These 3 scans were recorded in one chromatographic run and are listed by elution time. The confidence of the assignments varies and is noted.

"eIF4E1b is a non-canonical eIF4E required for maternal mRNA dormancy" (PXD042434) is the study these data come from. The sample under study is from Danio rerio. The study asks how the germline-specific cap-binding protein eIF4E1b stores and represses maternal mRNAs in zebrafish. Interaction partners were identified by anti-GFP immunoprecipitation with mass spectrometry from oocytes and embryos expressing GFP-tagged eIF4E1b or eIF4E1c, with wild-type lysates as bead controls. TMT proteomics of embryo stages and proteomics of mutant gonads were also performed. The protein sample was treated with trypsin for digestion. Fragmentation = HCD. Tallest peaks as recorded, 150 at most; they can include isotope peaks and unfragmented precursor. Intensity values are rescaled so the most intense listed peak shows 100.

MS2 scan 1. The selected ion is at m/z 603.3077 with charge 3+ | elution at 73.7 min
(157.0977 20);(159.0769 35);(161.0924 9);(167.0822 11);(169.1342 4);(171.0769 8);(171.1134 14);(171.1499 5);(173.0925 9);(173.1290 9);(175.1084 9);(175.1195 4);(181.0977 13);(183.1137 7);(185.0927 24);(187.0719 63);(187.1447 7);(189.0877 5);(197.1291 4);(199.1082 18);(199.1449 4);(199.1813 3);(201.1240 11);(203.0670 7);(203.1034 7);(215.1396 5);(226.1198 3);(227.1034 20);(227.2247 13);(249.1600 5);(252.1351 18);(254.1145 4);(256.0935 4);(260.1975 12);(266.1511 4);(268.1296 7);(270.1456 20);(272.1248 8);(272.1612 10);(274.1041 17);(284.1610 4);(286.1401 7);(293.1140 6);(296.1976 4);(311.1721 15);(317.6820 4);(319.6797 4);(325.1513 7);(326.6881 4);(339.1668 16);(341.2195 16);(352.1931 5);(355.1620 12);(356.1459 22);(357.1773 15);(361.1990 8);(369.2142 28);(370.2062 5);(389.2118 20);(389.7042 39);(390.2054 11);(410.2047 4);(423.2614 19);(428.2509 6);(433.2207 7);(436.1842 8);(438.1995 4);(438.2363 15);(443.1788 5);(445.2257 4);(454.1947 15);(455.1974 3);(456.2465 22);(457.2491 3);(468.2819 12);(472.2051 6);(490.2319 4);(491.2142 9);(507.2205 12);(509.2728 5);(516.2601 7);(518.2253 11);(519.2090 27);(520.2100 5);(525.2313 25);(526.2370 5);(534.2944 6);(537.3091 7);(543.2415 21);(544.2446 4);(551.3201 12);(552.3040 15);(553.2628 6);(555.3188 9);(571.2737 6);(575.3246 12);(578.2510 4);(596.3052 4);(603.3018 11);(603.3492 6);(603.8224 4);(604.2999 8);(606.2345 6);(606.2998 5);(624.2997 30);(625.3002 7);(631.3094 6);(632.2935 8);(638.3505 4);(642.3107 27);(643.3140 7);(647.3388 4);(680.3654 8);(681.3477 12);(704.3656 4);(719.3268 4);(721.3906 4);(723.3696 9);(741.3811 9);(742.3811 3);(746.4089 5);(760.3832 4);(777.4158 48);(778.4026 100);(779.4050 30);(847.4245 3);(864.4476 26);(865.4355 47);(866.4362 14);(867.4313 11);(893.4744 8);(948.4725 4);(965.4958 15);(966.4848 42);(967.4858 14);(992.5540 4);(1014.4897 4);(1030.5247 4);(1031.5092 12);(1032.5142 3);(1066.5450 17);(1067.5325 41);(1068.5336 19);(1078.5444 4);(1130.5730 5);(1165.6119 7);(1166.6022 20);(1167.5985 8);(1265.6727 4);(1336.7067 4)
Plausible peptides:
1. ADSPTAVVTTSPEQ[Deamidated]YIK (95%)
Theoretical neutral mass: 1806.8887 Da | Mass error: +6.9 ppm | Bond coverage: 13 of 16 | Observed mass: 1806.901 Da
Identified fragments: 260.1975 is y_2+; 423.2614 is y_3+; 552.3040 is y_4+; 681.3477 is y_5+; 778.4026 is y_6+; 389.7042 is y_6++; 865.4355 is y_7+; 433.2207 is y_7++; 966.4848 is y_8+; 1067.5325 is y_9+; 1166.6022 is y_10+; 1265.6727 is y_11+; 1336.7067 is y_12+; 187.0719 is b_2+; 274.1041 is b_3+; 472.2051 is b_5+; 543.2415 is b_6+; 642.3107 is b_7+; 741.3811 is b_8+; 534.2944 is y_4-H2O+; 760.3832 is y_6-H2O+; 847.4245 is y_7-H2O+; 948.4725 is y_8-H2O+; 256.0935 is b_3-H2O+; 454.1947 is b_5-H2O+; 525.2313 is b_6-H2O+; 624.2997 is b_7-H2O+; 723.3696 is b_8-H2O+; 159.0769 is a_2+; 603.3018 is precursor+++; 157.0977 is int SP-CO; 161.0924 is int TS-CO; 167.0822 is int SP-H2O; 171.0769 is int TS-H2O; 171.1134 is int AV; 171.1499 is int VV-CO; 173.0925 is int TA; 173.1290 is int VT-CO; 175.1084 is int TT-CO; 181.0977 is int PT-H2O; 183.1137 is int VT-H2O; 185.0927 is int SP; 189.0877 is int TS; 199.1082 is int PT; 199.1449 is int VV; 201.1240 is int VT; 203.0670 is int DS; 203.1034 is int TT; 227.1034 is int PE; 252.1351 is int PTA-H2O; 268.1296 is int SPT-H2O; 270.1456 is int PTA; 272.1612 is int TAV; 286.1401 is int SPT; 293.1140 is int Q[Deamidated]Y; 356.1459 is int PEQ[Deamidated]; 357.1773 is int SPTA; 369.2142 is int PTAV; 443.1788 is int SPEQ[Deamidated]; 468.2819 is int PTAVV; 519.2090 is int PEQ[Deamidated]Y; 632.2935 is int PEQ[Deamidated]YI; 390.2054 is y_6++ iso1; 455.1974 is b_5-H2O+ iso1; 520.2100 is int PEQ[Deamidated]Y iso1; 526.2370 is b_6-H2O+ iso1; 544.2446 is b_6+ iso1; 625.3002 is b_7-H2O+ iso1; 643.3140 is b_7+ iso1; 742.3811 is b_8+ iso1; 779.4050 is y_6+ iso1; 866.4362 is y_7+ iso1; 967.4858 is y_8+ iso1; 1068.5336 is y_9+ iso1; 1167.5985 is y_10+ iso1

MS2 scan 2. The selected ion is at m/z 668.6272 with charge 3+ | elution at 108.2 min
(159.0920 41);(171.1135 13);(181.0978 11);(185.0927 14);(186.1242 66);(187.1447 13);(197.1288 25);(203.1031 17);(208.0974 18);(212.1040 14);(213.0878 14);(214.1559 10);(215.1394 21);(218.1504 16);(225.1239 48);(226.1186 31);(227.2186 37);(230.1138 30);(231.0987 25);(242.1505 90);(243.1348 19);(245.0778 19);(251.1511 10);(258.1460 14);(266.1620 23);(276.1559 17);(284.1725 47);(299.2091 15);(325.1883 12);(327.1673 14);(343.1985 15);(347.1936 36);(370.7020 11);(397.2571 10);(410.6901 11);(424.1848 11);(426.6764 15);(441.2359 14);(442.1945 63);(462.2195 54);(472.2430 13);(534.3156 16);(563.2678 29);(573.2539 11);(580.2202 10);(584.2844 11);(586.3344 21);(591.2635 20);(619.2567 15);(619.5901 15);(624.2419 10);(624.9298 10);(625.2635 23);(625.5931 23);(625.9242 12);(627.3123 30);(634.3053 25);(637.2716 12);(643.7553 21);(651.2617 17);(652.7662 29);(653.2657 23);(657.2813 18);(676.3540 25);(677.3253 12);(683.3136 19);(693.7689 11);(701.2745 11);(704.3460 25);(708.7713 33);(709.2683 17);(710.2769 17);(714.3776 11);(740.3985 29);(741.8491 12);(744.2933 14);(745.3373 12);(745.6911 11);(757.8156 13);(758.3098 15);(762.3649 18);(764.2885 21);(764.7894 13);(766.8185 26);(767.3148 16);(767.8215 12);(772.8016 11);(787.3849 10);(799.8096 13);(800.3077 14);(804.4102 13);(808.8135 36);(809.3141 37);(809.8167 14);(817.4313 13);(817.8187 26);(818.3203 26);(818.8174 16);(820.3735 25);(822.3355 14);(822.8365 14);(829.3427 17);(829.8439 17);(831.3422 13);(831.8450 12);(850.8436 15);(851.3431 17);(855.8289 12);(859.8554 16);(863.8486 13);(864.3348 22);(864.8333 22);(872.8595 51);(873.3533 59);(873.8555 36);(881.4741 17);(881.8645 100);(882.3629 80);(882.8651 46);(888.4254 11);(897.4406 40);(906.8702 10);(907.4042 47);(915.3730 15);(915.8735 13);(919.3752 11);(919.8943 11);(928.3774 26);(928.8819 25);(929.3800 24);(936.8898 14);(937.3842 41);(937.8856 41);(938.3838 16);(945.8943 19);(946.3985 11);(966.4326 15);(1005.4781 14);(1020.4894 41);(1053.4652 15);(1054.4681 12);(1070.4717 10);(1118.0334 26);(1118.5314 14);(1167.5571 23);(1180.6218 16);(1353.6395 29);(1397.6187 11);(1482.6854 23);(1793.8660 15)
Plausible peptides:
1. IQTELDNVSC[Methylthio]LLEDAEK with a calcium ion in place of two protons (+37.947 Da) (unlocalised) (40%)
Observed mass: 2002.860 Da
Identified fragments: 276.1559 is y_2+; 347.1936 is y_3+; 462.2195 is y_4+; 591.2635 is y_5+; 704.3460 is y_6+; 817.4313 is y_7+; 966.4326 is y_8+; 1053.4652 is y_9+; 710.2769 is y_12++; 766.8185 is y_13++; 831.3422 is y_14++; 881.8645 is y_15++; 945.8943 is y_16++; 242.1505 is b_2+; 343.1985 is b_3+; 472.2430 is b_4+; 258.1460 is y_2-H2O+; 573.2539 is y_5-H2O+; 701.2745 is y_12-H2O++; 757.8156 is y_13-H2O++; 758.3098 is y_13-NH3++; 822.3355 is y_14-H2O++; 872.8595 is y_15-H2O++; 936.8898 is y_16-H2O++; 937.3842 is y_16-NH3++; 225.1239 is b_2-NH3+; 325.1883 is b_3-H2O+; 214.1559 is a_2+; 767.3148 is y_13++ iso1; 767.8215 is y_13++ iso2; 822.8365 is y_14-H2O++ iso1; 831.8450 is y_14++ iso1; 873.3533 is y_15-H2O++ iso1; 873.8555 is y_15-H2O++ iso2; 882.3629 is y_15++ iso1; 882.8651 is y_15++ iso2; 937.8856 is y_16-NH3++ iso1; 938.3838 is y_16-NH3++ iso2; 946.3985 is y_16++ iso1; 1054.4681 is y_9+ iso1

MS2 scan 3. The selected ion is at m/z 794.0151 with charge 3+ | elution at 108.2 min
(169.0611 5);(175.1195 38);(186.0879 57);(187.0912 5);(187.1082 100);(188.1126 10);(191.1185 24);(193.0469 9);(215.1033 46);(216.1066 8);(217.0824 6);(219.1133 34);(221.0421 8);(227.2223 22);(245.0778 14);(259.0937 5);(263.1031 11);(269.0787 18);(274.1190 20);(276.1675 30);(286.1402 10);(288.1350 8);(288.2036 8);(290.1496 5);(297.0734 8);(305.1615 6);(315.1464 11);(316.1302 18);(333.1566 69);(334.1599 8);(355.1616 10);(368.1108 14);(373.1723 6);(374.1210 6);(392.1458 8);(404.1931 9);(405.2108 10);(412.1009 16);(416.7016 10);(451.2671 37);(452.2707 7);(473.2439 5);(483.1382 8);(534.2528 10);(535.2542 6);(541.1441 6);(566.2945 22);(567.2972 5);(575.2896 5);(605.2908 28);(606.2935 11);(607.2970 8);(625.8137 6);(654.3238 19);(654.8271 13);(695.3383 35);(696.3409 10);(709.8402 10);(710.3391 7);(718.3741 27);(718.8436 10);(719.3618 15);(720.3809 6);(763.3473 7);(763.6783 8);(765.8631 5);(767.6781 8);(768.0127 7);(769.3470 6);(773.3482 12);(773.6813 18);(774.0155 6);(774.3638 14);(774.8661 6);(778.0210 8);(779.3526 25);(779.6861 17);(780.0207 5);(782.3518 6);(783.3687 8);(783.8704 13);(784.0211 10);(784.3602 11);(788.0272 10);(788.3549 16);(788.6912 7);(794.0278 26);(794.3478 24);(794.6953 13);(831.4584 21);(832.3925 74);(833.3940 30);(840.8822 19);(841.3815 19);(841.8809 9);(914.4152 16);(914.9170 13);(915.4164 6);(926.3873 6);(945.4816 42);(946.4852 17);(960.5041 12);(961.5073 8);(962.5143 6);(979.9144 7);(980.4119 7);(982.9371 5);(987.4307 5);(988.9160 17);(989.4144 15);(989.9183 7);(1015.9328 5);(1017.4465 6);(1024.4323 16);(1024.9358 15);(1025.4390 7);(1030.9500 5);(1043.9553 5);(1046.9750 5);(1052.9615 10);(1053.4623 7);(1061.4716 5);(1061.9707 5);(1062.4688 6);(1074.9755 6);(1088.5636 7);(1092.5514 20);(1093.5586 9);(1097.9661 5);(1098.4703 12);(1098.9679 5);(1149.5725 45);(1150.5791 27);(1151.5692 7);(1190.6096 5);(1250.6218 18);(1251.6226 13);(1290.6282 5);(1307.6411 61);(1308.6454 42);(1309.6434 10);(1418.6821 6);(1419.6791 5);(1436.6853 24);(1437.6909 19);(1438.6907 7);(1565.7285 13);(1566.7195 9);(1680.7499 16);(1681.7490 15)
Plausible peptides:
1. NAFAC[+45.9877]FDEEGTGFIHEDYLR (90%)
Observed mass: 2379.023 Da
Identified fragments: 175.1195 is y_1+; 288.2036 is y_2+; 451.2671 is y_3+; 566.2945 is y_4+; 695.3383 is y_5+; 832.3925 is y_6+; 416.7016 is y_6++; 945.4816 is y_7+; 473.2439 is y_7++; 1092.5514 is y_8+; 1149.5725 is y_9+; 575.2896 is y_9++; 1250.6218 is y_10+; 625.8137 is y_10++; 1307.6411 is y_11+; 654.3238 is y_11++; 1436.6853 is y_12+; 718.8436 is y_12++; 1565.7285 is y_13+; 783.3687 is y_13++; 1680.7499 is y_14+; 840.8822 is y_14++; 914.4152 is y_15++; 988.9160 is y_16++; 1024.4323 is y_17++; 1097.9661 is y_18++; 186.0879 is b_2+; 333.1566 is b_3+; 404.1931 is b_4+; 1418.6821 is y_12-H2O+; 709.8402 is y_12-H2O++; 774.3638 is y_13-H2O++; 979.9144 is y_16-H2O++; 169.0611 is b_2-NH3+; 315.1464 is b_3-H2O+; 316.1302 is b_3-NH3+; 305.1615 is a_3+; 191.1185 is int AF-CO; 193.0469 is int AC[+45.9877]-CO; 217.0824 is int DE-CO; 219.1133 is int AF; 221.0421 is int AC[+45.9877]; 245.0778 is int DE; 259.0937 is int EE; 263.1031 is int FD; 269.0787 is int C[+45.9877]F-CO; 290.1496 is int AFA; 297.0734 is int C[+45.9877]F; 368.1108 is int FAC[+45.9877]; 374.1210 is int DEE; 392.1458 is int FDE; 412.1009 is int C[+45.9877]FD; 483.1382 is int AC[+45.9877]FD; 541.1441 is int C[+45.9877]FDE; 187.0912 is b_2+ iso1; 334.1599 is b_3+ iso1; 452.2707 is y_3+ iso1; 567.2972 is y_4+ iso1; 654.8271 is y_11++ iso1; 696.3409 is y_5+ iso1; 710.3391 is y_12-H2O++ iso1; 774.8661 is y_13-H2O++ iso1; 783.8704 is y_13++ iso1; 833.3940 is y_6+ iso1; 841.3815 is y_14++ iso1; 841.8809 is y_14++ iso2; 914.9170 is y_15++ iso1; 915.4164 is y_15++ iso2; 946.4852 is y_7+ iso1; 980.4119 is y_16-H2O++ iso1; 989.4144 is y_16++ iso1; 989.9183 is y_16++ iso2; 1024.9358 is y_17++ iso1; 1025.4390 is y_17++ iso2; 1093.5586 is y_8+ iso1; 1098.4703 is y_18++ iso1; 1098.9679 is y_18++ iso2; 1150.5791 is y_9+ iso1; 1251.6226 is y_10+ iso1; 1308.6454 is y_11+ iso1; 1309.6434 is y_11+ iso2; 1419.6791 is y_12-H2O+ iso1; 1437.6909 is y_12+ iso1; 1438.6907 is y_12+ iso2; 1566.7195 is y_13+ iso1; 1681.7490 is y_14+ iso1